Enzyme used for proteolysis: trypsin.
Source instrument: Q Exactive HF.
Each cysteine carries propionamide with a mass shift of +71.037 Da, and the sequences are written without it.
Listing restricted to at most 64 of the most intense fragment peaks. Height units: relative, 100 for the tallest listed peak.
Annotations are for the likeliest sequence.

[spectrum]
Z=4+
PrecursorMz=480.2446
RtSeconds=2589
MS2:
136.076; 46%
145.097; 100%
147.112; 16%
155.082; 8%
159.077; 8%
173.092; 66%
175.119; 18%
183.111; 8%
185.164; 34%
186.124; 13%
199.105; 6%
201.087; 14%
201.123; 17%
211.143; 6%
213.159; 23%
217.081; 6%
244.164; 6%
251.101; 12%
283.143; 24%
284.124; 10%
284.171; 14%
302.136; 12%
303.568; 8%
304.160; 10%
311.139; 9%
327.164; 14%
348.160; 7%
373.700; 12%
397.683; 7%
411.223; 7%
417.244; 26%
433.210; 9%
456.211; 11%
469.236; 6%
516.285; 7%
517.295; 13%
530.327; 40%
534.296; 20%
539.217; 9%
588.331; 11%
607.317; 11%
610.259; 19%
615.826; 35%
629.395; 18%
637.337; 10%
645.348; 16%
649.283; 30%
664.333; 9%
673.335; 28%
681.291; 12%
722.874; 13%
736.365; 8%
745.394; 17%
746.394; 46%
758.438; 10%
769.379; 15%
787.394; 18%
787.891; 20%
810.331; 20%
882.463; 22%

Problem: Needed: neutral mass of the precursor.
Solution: 1916.949 Da, which is the difference m/z − 1.00728 multiplied by 4.

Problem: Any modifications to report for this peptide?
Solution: No, none to report.

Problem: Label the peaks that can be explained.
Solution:
  136.076 imm(Y)
  145.097 a2
  147.112 y1
  155.082 b2-H2O
  173.092 b2
  186.124 internal GK
  201.087 internal AE
  284.124 internal TAE-H2O
  284.171 y2
  302.136 internal TAE
  327.164 b4-H2O
  456.211 b5-H2O
  534.296 y9²⁺
  607.317 y10-NH3²⁺
  615.826 y10²⁺
  664.333 y11-H2O²⁺
  673.335 y11²⁺
  722.874 y12²⁺
  769.379 y6
  787.394 y13²⁺
  787.891 y13²⁺ isotope
  882.463 y7

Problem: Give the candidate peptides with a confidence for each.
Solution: TATAEVDYGKLEENLHK (very high, 99%)

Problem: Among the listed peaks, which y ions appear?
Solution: y1, y2, y6, y7, y9, y10, y11, y12 and y13.

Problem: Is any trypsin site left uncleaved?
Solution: The count is 1, after K10.